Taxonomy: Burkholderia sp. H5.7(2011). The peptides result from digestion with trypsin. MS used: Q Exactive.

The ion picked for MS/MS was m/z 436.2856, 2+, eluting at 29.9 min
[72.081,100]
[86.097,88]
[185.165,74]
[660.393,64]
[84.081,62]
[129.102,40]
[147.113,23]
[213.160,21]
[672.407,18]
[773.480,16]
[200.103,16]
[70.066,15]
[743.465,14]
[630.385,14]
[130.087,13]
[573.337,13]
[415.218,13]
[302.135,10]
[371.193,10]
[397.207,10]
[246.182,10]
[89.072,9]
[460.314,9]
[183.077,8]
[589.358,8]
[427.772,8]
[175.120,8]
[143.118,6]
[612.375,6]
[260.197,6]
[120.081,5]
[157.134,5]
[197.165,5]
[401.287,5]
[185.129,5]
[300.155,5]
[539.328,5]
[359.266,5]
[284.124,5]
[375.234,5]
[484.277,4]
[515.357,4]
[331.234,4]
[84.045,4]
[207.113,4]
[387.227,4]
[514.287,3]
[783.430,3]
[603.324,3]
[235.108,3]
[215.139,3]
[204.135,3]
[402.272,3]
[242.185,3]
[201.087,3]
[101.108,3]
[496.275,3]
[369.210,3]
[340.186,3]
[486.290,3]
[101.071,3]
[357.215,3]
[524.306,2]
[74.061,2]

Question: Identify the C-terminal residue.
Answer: Lysine, K.

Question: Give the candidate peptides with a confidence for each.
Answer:
1. TLAALAALK, probability 0.99

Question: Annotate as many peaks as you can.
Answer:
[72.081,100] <n/a>
[86.097,88] <imm. L/I>
[185.165,74] <n/a>
[660.393,64] <n/a>
[84.081,62] <imm. K-NH3>
[129.102,40] <y1-H2O>
[147.113,23] <y1>
[213.160,21] <n/a>
[672.407,18] <n/a>
[773.480,16] <n/a>
[200.103,16] <n/a>
[70.066,15] <n/a>
[743.465,14] <n/a>
[630.385,14] <n/a>
[130.087,13] <y1-NH3>
[573.337,13] <n/a>
[415.218,13] <n/a>
[302.135,10] <n/a>
[371.193,10] <n/a>
[397.207,10] <n/a>
[246.182,10] <n/a>
[89.072,9] <n/a>
[460.314,9] <n/a>
[183.077,8] <n/a>
[589.358,8] <n/a>
[427.772,8] <precursor-NH3^2>
[175.120,8] <n/a>
[143.118,6] <n/a>
[612.375,6] <b7>
[260.197,6] <y2>
[120.081,5] <n/a>
[157.134,5] <n/a>
[197.165,5] <n/a>
[401.287,5] <n/a>
[185.129,5] <n/a>
[300.155,5] <n/a>
[539.328,5] <n/a>
[359.266,5] <n/a>
[284.124,5] <n/a>
[375.234,5] <n/a>
[484.277,4] <n/a>
[515.357,4] <y5>
[331.234,4] <y3>
[84.045,4] <n/a>
[207.113,4] <n/a>
[387.227,4] <n/a>
[514.287,3] <n/a>
[783.430,3] <n/a>
[603.324,3] <n/a>
[235.108,3] <n/a>
[215.139,3] <b2>
[204.135,3] <n/a>
[402.272,3] <y4>
[242.185,3] <y2-H2O>
[201.087,3] <n/a>
[101.108,3] <imm. K>
[496.275,3] <n/a>
[369.210,3] <n/a>
[340.186,3] <n/a>
[486.290,3] <n/a>
[101.071,3] <n/a>
[357.215,3] <b4>
[524.306,2] <n/a>
[74.061,2] <a1>

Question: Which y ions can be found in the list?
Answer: y1, y2, y3, y4 and y5.

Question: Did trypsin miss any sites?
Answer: No, none.

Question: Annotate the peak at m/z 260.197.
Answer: Ion y2 is the peak at m/z 260.197: the last 2 residues (LK), charge 1+.